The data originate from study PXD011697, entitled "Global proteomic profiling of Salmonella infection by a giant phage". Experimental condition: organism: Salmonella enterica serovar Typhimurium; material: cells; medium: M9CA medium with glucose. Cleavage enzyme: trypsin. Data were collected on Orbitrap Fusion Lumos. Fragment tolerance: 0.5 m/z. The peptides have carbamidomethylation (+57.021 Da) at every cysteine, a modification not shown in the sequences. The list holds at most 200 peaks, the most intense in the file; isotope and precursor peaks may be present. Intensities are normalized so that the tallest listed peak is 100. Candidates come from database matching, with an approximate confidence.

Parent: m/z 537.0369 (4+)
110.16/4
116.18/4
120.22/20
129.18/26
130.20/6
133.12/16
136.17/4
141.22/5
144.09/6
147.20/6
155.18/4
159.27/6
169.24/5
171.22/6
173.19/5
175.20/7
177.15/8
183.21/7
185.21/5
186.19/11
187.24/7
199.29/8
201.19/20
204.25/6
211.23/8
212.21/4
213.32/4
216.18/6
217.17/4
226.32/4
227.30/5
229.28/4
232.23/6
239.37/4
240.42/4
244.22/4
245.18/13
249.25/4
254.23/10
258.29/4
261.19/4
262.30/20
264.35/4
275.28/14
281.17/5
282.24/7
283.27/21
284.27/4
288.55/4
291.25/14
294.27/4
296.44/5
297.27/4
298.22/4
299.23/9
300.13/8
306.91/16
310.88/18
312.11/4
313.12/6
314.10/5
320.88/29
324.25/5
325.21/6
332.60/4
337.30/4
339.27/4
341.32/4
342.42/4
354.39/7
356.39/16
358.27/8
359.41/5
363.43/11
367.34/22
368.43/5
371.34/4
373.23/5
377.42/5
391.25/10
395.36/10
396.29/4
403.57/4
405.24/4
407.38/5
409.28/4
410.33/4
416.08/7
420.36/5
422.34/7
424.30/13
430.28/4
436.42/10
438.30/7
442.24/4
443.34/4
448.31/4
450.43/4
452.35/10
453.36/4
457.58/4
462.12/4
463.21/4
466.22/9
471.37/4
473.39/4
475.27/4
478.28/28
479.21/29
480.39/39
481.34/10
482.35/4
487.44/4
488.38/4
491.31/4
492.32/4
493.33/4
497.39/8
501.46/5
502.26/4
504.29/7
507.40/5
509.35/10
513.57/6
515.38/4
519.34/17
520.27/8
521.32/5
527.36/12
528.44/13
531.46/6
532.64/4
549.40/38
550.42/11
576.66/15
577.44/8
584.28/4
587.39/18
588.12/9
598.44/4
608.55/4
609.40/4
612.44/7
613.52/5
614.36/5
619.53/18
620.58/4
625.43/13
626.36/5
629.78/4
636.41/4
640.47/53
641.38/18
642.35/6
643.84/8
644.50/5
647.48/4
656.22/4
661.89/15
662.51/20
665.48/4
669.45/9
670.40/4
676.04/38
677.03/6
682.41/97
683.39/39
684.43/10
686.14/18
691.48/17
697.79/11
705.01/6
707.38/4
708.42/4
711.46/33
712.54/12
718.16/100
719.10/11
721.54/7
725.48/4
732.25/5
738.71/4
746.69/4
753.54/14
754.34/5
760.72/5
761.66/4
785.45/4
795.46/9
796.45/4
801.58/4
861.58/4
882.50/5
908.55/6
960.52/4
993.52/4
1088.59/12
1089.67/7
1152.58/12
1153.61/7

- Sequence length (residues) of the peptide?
  It contains 19 residues.

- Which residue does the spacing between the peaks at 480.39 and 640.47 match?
  It works out to 160.08, which fits cysteine (C) with carbamidomethylation (residue mass 160.03).

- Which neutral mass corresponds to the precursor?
  The neutral mass is 2144.118 Da, from (m/z − 1.00728) × 4.

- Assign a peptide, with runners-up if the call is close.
  RPLLCAPGKPM[+15.9949]LLGFSESR (99%)

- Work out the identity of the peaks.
  - y13++, 718.16
- y6+, 682.41
- b5+, 640.47
- b4+, 480.39
- y6+ M+1, 683.39
- b12++, 676.04
- b6+, 711.46
- b5++, 320.88
- y4+, 478.28
- a1+, 129.18
- b3+, 367.34
- y2+, 262.30
- immonium F, 120.22
- b5+ M+1, 641.38
- b11++, 619.53
- b6++, 356.39
- y14++, 753.54
- y5+, 625.43
- y9++, 528.44
- y2-NH3+, 245.18
- b6+ M+1, 712.54
- y10+, 1152.58
- b4+ M+1, 481.34
- y3+, 391.25
- b2+, 254.23
- y12++, 669.45
- y7+, 795.46
- b9++, 497.39
- y10+ M+1, 1153.61
- y1+, 175.20
- y8+, 908.55
- y5+ M+1, 626.36
- b3+ M+1, 368.43
- y7+ M+1, 796.45

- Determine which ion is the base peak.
  m/z 718.16, ion y13++, the last 13 residues (PGKPMLLGFSESR), charge 2+.

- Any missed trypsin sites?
  No missed sites.